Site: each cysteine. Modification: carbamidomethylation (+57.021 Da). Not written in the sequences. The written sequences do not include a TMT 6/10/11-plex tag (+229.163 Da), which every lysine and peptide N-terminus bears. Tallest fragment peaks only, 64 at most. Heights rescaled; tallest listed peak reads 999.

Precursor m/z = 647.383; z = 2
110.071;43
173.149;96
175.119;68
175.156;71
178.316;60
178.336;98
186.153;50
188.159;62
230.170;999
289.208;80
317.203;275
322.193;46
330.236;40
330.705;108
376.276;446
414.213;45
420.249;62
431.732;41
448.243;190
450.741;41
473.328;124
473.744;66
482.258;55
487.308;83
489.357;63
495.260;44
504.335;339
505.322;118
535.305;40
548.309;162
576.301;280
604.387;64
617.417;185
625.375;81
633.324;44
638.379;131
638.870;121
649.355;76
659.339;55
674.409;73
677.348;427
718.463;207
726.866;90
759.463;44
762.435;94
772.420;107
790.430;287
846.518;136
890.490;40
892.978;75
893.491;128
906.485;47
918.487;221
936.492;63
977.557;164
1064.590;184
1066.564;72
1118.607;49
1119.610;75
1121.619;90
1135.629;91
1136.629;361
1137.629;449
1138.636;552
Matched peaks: 230.170: tag ion, 376.276: y(1), 677.348: b(4), 504.335: y(2), 790.430: b(5), 576.301: b(3), 317.203: b(1), 918.487: b(6), 718.463: y(4), 448.243: b(2), 617.417: y(3), 977.557: y(6), 548.309: a(3), 846.518: y(5), 638.379: prec-H2O 2+, 638.870: prec-NH3 2+, 772.420: b(5)-H2O, 762.435: a(5), 487.308: y(2)-NH3, 289.208: a(1), 649.355: a(4), 420.249: a(2), 659.339: b(4)-H2O, 890.490: a(6)
Possible identities: {"SMQTIQK": 0.99}
Elemental formula: C50[13C]8H102N12[15N]2O16S | Bond coverage: 6 of 6 | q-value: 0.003 | Protein: Keratin, type I cytoskeletal 18 (KRT18, P05783) | Taxon: Homo sapiens | Termini: one end was not made by the enzyme

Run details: The specimen is from Homo sapiens. The sample: material: cultured cells. For digestion, trypsin was used. Acquisition details: instrument Orbitrap Fusion Lumos, fragmentation HCD.